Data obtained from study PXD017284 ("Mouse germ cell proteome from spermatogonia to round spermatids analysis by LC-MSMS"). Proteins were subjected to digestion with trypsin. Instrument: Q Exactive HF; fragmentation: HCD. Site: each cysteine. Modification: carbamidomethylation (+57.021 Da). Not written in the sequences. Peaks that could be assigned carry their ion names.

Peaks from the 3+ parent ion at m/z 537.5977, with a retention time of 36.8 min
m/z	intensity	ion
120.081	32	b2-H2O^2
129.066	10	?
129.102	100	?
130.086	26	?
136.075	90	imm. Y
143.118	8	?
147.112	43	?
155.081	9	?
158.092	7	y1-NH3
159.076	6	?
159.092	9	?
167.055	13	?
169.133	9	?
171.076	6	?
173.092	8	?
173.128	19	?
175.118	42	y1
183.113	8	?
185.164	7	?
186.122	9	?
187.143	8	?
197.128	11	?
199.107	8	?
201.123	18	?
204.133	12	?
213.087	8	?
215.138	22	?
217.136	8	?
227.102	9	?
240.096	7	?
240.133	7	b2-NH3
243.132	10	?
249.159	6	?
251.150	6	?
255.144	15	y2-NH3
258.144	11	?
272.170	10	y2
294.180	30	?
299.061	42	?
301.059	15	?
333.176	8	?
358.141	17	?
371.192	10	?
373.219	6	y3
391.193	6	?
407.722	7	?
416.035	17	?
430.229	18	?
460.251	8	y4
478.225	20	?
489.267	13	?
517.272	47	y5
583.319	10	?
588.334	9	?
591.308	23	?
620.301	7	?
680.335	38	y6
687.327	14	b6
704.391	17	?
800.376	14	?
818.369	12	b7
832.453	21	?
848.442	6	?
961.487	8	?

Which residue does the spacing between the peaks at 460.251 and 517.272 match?
They sit 57.021 apart, and that matches glycine (G) (residue mass 57.021).

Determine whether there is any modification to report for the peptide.
None.

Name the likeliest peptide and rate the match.
* KQTEAEMLYGSTPR - 99%

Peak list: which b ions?
b6 and b7.

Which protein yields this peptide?
Protein regulator of cytokinesis 1 (Prc1, Q99K43), residues 456 to 469.